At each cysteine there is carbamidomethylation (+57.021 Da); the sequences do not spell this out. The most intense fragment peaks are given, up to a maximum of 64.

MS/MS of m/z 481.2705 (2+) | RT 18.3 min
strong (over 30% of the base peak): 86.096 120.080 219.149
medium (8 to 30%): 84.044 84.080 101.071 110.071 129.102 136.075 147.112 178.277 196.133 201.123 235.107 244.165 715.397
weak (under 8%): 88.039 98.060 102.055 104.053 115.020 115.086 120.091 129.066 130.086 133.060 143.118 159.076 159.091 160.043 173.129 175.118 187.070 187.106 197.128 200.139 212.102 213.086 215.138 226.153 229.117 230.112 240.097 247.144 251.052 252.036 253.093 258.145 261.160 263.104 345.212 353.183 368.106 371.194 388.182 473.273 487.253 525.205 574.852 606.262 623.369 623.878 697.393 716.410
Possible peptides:
- FVEIQTPK 75%
- another sequence or form 25%
Measured neutral mass: 960.526 Da
Matched peaks:
84.044  imm E-H2O
84.080  imm K-NH3
86.096  imm L/I
101.071  imm Q
102.055  imm E
120.080  imm F
129.102  y1-H2O
130.086  y1-NH3
147.112  y1
201.123  internal VE-CO
212.102  internal QT-H2O
219.149  a2
226.153  y2-H2O
229.117  internal VE
230.112  internal QT
244.165  y2
247.144  b2
345.212  y3
353.183  internal EIQ-H2O
371.194  internal EIQ
473.273  y4
697.393  y6-H2O
715.397  y6

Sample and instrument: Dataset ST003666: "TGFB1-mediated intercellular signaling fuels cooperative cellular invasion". Sample organism: Homo sapiens. Sample conditions: material: conditioned medium; strain: leader subpopulation. Protease for the digest: trypsin. Acquisition details: instrument Thermo Orbitrap Fusion Lumos Tribrid, fragmentation HCD.